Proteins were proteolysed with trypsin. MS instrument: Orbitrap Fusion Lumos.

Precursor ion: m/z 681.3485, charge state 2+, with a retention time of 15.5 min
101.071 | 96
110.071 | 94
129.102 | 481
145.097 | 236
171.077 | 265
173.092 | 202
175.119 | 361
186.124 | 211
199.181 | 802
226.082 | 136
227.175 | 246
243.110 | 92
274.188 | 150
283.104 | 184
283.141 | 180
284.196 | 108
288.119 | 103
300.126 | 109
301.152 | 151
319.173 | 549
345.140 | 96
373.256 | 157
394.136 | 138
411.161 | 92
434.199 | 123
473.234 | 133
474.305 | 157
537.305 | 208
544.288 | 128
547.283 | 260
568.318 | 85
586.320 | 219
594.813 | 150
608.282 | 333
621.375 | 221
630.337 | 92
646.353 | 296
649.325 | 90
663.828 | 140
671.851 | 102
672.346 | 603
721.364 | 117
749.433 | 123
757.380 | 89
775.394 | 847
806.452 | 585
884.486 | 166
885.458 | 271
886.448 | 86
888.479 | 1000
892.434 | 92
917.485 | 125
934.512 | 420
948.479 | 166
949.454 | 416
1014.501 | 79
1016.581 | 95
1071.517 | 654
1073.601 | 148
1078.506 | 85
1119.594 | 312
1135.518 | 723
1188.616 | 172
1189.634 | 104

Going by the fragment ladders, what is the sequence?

With m/z 681.3485 and charge 2+, the precursor has a neutral mass of 1360.682 Da.

y series, read from the C-terminus, starting from water plus a proton (19.018):
y1 175.119: +156.101 = R
y2 274.188: +99.069 = V
y3 373.256: +99.068 = V
y4 474.305: +101.049 = T
y5 621.375: +147.070 = F
y6 749.433: +128.058 = Q
y7 806.452: +57.019 = G
y8 934.512: +128.060 = Q
y10 1119.594: +185.082 = a gap (could be A + N, or G + Q, in either order)
Last y ion to whole peptide (MH+): 242.10 = a gap (could be N + Q, in either order)

From these steps alone: (242.10 Da)(185.082 Da)QGQFTVVR.

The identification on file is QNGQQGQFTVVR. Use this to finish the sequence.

QN weighs 242.102, for the gap of 242.10.
GQ weighs 185.080, for the gap of 185.082.
Total: 1360.685 Da calculated, 1360.682 Da from the precursor.

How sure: 99%
Fragment assignments: 175.119 (y1), 274.188 (y2), 373.256 (y3), 474.305 (y4), 621.375 (y5), 749.433 (y6), 806.452 (y7), 934.512 (y8), 1119.594 (y10), 243.110 (b2), 917.485 (y8-NH3), 226.082 (b2-NH3), 283.104 (b3-NH3), 411.161 (b4-NH3), 101.071 (a1), 672.346 (p-H2O 2+)
Looks chimeric with: TADGKIEVLDGSR, 2+, precursor 680.86. Ions: 173.092 (b2), 288.119 (b3), 319.173 (y3), 345.140 (b4), 434.199 (y4), 473.234 (b5), 547.283 (y5), 586.320 (b6), 646.353 (y6), 775.394 (y7), 888.479 (y8), 1016.581 (y9), 1073.601 (y10)